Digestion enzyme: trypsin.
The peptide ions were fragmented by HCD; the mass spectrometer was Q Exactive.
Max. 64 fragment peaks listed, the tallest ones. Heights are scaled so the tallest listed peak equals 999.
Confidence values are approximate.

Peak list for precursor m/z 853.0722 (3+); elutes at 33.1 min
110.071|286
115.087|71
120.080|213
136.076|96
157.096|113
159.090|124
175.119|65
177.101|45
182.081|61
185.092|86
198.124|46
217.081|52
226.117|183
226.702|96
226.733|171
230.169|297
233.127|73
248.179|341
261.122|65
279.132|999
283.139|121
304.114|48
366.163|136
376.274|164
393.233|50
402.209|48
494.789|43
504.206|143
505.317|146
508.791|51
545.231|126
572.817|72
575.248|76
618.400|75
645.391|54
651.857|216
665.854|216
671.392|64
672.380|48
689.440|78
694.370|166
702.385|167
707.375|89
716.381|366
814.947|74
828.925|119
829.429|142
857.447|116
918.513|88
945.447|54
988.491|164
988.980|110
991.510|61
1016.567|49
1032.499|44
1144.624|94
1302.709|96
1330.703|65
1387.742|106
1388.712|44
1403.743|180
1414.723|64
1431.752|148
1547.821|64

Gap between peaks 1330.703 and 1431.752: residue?
The spacing of 101.049 matches threonine (T), whose residue mass is 101.048.

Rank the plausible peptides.
(tmt)-YLRPQEAGWTPQGFDSESPY (very strong)

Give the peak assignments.
- y1, 182.081
- y2, 279.132
- y3, 366.163
- b1, 393.233
- b6, 1016.567
- b6^2, 508.791
- b8, 1144.624
- b8^2, 572.817
- b9, 1330.703
- b9^2, 665.854
- b10, 1431.752
- b10^2, 716.381
- b12^2, 828.925
- b13^2, 857.447
- b15^2, 988.491
- y2-H2O, 261.122
- b3-NH3, 645.391
- b10-NH3, 1414.723
- b10-H2O^2, 707.375
- a9, 1302.709
- a10, 1403.743
- internal SP-CO, 157.096
- internal SP, 185.092
- internal PQ-CO, 198.124
- internal SE, 217.081
- internal PQ, 226.117
- internal PQG, 283.139
- internal SES, 304.114
- internal PQGFD, 545.231
- F immonium, 120.080
- Y immonium, 136.076
- W immonium, 159.090
- tag ion, 230.169
- b12^2 M+1, 829.429
- b15^2 M+1, 988.980

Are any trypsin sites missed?
Zero.

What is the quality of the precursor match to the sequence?
The m/z calculates to 853.0781, so the error is -6.9 ppm.

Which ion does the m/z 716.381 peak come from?
m/z 716.381 = b10^2; the first 10 residues (YLRPQEAGWT), charge 2+.